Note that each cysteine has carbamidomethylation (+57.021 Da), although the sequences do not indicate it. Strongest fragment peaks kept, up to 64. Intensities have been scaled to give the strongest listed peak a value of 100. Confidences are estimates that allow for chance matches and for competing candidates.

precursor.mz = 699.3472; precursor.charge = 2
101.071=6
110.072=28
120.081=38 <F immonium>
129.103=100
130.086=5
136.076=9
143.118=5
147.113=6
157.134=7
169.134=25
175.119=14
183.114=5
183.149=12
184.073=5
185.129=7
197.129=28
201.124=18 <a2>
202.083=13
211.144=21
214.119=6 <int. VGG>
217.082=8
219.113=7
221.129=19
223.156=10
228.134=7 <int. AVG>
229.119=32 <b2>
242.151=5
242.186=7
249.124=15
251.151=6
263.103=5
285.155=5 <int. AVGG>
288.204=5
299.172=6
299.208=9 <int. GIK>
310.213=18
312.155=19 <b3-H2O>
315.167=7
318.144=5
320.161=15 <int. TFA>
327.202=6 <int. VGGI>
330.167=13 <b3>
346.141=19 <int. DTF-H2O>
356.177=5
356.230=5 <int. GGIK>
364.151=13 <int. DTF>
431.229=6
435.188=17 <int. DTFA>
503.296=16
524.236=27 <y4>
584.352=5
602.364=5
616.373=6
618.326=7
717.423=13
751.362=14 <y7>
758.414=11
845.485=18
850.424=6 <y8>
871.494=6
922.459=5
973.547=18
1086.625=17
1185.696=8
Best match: IDTFAVGGIKFDD - 0.90
Modified residues: none
Monoisotopic mass: 1396.6874 Da
Precursor mass error: -5.4 ppm
Share of listed intensity explained: 32%
Bonds covered: 5 of 12
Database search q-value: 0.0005
Protein: Srp40 C-terminal domain-containing protein (NCU04047, Q7RZG9)

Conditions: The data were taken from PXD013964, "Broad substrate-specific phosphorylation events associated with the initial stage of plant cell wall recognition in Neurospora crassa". The sample analysed here came from Neurospora crassa. Sample conditions: strain: FGSC 2489; genotype: wild type; medium: Vogel's salts, pre-grown on 2% sucrose; treatment: D-galacturonic acid + L-rhamnose; dose: 1 mM each; time: 2 minute. Proteolysis was carried out with trypsin. Mass spectrometer used: Q Exactive.